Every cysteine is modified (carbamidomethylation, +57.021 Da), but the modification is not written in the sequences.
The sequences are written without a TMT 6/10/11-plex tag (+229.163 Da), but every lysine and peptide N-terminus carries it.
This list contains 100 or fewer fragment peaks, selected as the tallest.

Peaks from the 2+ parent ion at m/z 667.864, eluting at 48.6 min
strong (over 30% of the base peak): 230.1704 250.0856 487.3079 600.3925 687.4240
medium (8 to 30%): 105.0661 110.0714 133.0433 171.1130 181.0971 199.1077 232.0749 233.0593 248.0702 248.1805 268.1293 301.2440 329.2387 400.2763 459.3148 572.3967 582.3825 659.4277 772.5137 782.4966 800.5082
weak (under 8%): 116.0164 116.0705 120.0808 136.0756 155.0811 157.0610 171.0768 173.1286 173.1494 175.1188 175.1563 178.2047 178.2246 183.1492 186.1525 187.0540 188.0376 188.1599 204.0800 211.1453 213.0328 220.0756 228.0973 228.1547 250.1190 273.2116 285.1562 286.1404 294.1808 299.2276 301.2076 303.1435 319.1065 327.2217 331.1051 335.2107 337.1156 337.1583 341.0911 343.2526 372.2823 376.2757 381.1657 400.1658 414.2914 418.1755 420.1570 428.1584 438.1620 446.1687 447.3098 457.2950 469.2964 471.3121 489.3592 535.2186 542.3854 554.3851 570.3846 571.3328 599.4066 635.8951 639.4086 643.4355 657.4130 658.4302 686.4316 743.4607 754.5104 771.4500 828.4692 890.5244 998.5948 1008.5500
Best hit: VASISLPTSCA (99%)
Elemental formula: C54[13C]4H100N13[15N]O19S
Explained intensity: 72%
Bonds covered: 9 of 10
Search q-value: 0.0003
Protein match: Serine protease 1 (PRSS1, P00760)
Location: 123-133
Taxon: Bos taurus
Termini: one end was not made by the enzyme
Fragment assignments:
- y2, 250.0856
- y3, 337.1156
- y4, 438.1620
- y5, 535.2186
- b1, 329.2387
- b2, 400.2763
- b3, 487.3079
- b4, 600.3925
- b5, 687.4240
- b6, 800.5082
- y2-18, 232.0749
- y3-18, 319.1065
- y4-18, 420.1570
- b3-18, 469.2964
- b4-18, 582.3825
- b6-18, 782.4966
- a1, 301.2440
- a2, 372.2823
- a3, 459.3148
- a4, 572.3967
- a5, 659.4277
- a6, 772.5137
- int(PT-28), 171.1130
- int(PT-18), 181.0971
- int(LP-28), 183.1492
- int(PT), 199.1077
- int(LP), 211.1453
- int(SC-28), 220.0756
- int(SC), 248.0702
- int(PTS-18), 268.1293
- int(PTS), 286.1404
- int(PTSC), 446.1687
- Imm-C(cam), 133.0433
- whole tag, 230.1704

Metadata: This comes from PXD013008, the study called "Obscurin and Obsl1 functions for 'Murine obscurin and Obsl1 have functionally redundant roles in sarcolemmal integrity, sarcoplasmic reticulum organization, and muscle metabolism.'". Sample species: Mus musculus. Sample details: run type: fraction series; material: soleus muscle. The proteins had been digested by trypsin. The instrument in this experiment was LTQ Orbitrap Elite; ions were fragmented by HCD.